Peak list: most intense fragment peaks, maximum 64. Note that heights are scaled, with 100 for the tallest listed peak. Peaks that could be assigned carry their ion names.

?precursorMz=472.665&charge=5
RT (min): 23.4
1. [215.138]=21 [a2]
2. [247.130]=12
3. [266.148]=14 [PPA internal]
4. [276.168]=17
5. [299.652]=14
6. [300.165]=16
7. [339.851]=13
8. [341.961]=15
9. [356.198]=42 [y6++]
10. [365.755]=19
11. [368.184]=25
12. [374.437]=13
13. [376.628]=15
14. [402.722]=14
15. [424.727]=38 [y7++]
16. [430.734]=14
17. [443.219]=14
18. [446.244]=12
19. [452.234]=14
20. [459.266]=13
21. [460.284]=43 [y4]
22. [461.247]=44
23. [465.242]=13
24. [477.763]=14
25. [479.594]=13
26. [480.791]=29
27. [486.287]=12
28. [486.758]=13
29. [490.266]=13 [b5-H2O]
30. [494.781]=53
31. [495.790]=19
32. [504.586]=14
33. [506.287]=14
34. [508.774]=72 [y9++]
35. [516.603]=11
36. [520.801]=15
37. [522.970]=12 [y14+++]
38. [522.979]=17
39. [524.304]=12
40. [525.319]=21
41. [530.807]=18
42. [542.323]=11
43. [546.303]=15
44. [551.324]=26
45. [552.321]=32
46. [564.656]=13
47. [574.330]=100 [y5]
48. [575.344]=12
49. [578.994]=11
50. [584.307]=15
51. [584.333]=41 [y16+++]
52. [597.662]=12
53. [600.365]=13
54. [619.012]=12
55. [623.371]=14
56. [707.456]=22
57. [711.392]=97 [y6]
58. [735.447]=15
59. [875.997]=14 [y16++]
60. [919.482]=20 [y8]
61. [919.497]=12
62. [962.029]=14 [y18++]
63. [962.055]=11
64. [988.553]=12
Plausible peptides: {"ELPPATPSPRLALPAHHNATRL": "90%"}
PTMs: none | Elemental formula: C105H171N33O29 | Calculated monoisotopic mass: 2358.2920 Da | Matched intensity: 39% | Measured neutral mass: 2358.289 Da | Residues the ladder does not order: E1-P4, A5-T6, P7-S8, P9-L13, A19-L22

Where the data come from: Sample: Mus musculus. Experimental condition: material: kidney; extract: endogenous peptide extract. Digestion protocol: none (no protease). Instrument used: timsTOF HT.